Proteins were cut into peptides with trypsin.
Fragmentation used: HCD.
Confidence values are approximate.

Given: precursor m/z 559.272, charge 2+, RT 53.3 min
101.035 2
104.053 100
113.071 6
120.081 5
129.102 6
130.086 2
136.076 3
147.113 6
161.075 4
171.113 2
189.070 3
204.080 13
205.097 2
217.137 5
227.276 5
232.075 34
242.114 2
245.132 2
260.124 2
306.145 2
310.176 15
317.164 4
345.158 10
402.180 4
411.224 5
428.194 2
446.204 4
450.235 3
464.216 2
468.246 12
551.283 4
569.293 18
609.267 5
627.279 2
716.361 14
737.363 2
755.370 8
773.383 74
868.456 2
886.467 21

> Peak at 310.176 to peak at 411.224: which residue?
The match is threonine (T): gap 101.048, residue mass 101.048.

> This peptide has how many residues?
10 amino acid residues.

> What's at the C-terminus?
Lysine (K).

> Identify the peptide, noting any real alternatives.
  [Carbamyl]-GMLGFTGTYK | 85%

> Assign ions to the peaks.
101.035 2 b1
104.053 100 imm(M)
113.071 6 n/a
120.081 5 imm(F)
129.102 6 y1-H2O
130.086 2 y1-NH3
136.076 3 imm(Y)
147.113 6 y1
161.075 4 n/a
171.113 2 LG internal
189.070 3 n/a
204.080 13 a2
205.097 2 GF internal
217.137 5 ML-CO internal
227.276 5 n/a
232.075 34 b2
242.114 2 TGT-H2O internal
245.132 2 ML internal
260.124 2 TGT internal
306.145 2 GFT internal
310.176 15 y2
317.164 4 a3
345.158 10 b3
402.180 4 b4
411.224 5 y3
428.194 2 n/a
446.204 4 n/a
450.235 3 y4-H2O
464.216 2 n/a
468.246 12 y4
551.283 4 y5-H2O
569.293 18 y5
609.267 5 n/a
627.279 2 n/a
716.361 14 y6
737.363 2 n/a
755.370 8 y7-H2O
773.383 74 y7
868.456 2 y8-H2O
886.467 21 y8

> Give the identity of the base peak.
The signal at m/z 104.053 corresponds to imm(M), namely the immonium ion of methionine.

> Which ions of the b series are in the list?
b1, b2, b3 and b4.

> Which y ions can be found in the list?
y1, y2, y3, y4, y5, y6, y7 and y8.

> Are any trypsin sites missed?
None were missed.